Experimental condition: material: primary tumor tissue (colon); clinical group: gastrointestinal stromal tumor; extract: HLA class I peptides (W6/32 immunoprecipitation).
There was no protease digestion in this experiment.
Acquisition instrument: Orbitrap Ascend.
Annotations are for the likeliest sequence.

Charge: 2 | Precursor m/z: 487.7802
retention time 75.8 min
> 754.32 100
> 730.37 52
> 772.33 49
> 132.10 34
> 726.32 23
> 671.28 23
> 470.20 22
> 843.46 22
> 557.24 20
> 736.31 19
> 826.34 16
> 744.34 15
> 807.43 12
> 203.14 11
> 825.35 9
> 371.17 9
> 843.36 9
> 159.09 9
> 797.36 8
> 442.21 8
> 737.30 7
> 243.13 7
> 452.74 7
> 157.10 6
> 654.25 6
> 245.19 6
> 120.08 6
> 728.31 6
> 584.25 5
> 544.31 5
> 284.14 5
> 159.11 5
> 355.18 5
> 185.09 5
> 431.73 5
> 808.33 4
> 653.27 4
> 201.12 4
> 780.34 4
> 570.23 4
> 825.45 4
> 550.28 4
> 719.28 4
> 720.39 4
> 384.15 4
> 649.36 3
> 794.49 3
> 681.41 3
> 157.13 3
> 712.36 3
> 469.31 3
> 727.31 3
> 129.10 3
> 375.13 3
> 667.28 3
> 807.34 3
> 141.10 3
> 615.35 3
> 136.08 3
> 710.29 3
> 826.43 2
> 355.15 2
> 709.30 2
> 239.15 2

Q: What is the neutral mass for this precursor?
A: Using (m/z − 1.00728) × 2, the mass is 973.546 Da.

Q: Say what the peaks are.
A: [(132.10, "y1+ +L"), (245.19, "y2+ +L"), (544.31, "b5+"), (615.35, "b6+ +A"), (730.37, "b7+ +D"), (843.46, "b8+ +L"), (239.15, "b2-H2O+"), (712.36, "b7-H2O+"), (825.45, "b8-H2O+"), (826.43, "b8-NH3+")]

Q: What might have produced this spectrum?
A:
  KQTSVADLL - 99%
Apparently also in the isolation window: SPWADNTAL/2 at m/z 487.73, with b2+ 185.09, y2+ 203.14, b3+ 371.17, b4+ 442.21, b5+ 557.24, b6+ 671.28, b7+ 772.33, b8+ 843.36